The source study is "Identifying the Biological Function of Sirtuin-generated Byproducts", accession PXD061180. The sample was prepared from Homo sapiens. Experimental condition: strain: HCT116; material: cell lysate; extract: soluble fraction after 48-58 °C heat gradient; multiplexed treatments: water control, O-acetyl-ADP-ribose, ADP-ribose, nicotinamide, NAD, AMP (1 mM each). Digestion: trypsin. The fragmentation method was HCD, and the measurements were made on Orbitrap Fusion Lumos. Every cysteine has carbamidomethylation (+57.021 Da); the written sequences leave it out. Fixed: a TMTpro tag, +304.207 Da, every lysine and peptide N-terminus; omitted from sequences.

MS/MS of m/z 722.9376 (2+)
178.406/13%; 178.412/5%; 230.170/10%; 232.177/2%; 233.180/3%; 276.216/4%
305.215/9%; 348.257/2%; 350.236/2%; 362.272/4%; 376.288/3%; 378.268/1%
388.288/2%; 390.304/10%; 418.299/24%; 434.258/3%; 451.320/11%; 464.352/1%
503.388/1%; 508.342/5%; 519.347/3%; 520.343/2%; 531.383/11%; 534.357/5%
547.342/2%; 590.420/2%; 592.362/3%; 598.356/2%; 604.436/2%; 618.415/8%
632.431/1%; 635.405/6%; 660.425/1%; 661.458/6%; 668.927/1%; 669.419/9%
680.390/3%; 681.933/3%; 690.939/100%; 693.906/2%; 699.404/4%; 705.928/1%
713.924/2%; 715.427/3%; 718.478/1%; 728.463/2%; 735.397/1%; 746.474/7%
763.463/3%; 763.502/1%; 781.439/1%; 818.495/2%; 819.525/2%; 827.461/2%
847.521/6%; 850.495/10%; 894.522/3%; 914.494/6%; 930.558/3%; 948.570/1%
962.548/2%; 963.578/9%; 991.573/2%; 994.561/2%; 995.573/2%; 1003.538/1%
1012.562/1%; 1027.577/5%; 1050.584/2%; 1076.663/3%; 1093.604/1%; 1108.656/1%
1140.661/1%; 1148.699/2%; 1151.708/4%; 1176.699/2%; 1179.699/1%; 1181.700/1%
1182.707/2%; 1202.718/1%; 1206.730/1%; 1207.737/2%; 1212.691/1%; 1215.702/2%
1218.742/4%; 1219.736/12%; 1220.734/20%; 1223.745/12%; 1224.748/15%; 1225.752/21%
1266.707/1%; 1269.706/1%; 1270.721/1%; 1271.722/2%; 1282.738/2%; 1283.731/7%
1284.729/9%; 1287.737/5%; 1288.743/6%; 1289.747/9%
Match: LLSQTM(+15.99)K
Match confidence: 0.99
Elemental formula: C51[13C]14H115N11[15N]4O18S; Monoisotopic mass: 1443.8616 Da; Bond coverage: 6 of 6; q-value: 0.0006; Organism: Homo sapiens; Measured neutral mass: 1443.861 Da; Order not shown by the fragments: none
Fragment assignments: 690.939 is p-CH4SO++, 418.299 is b(1)+, 531.383 is b(2)+, 451.320 is y(1)+, 850.495 is y(5)-CH4SO+, 390.304 is a(1)+, 305.215 is tag ion, 963.578 is y(6)-CH4SO+, 618.415 is b(3)+, 746.474 is b(4)+, 914.494 is y(5)+, 635.405 is y(3)-CH4SO+, 847.521 is b(5)+, 534.357 is y(2)-CH4SO+, 1027.577 is y(6)+, 699.404 is y(3)+, 930.558 is b(6)-CH4SO+, 763.463 is y(4)-CH4SO+, 819.525 is a(5)+, 598.356 is y(2)+, 827.461 is y(4)+, 728.463 is b(4)-H2O+, 995.573 is b(6)+ M+1, 590.420 is a(3)+, 994.561 is b(6)+, 503.388 is a(2)+, 718.478 is a(4)+